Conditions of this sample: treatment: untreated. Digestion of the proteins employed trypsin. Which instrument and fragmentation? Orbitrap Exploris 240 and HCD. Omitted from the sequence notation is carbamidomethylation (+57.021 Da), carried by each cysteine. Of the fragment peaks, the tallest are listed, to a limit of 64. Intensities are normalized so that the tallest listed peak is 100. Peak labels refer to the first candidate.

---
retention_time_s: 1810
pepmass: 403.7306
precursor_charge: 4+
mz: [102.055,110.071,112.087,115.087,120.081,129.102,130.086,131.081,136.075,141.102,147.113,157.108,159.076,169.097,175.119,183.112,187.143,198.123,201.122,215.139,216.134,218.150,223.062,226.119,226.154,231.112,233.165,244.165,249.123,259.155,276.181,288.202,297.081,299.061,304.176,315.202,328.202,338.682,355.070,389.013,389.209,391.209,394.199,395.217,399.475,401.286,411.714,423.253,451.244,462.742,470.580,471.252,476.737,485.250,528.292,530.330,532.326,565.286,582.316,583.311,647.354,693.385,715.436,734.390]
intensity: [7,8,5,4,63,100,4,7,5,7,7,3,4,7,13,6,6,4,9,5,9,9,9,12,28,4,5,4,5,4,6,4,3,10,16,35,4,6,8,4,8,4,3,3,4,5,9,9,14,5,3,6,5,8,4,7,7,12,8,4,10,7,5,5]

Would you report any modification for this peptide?
None to report.

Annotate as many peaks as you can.
y2 +KA = 218.150 | y3 +P = 315.202 | y5 +SK = 530.330 | y6+++ +L = 215.139 | b2 +RF = 304.176 | b3 +F = 451.244 | b4 +N = 565.286 | b5 +K = 693.385 | b6++ +E = 411.714 | b7++ +F = 485.250 | y2-NH3 = 201.122 | b5-NH3++ = 338.682 | b7-NH3++ = 476.737 | a2 = 276.181 | a3 = 423.253 | prec-NH3++++ = 399.475 | E immonium = 102.055 | R-NH3 immonium = 112.087 | F immonium = 120.081

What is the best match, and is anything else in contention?
- RFFNKEFLSKPKA (99%)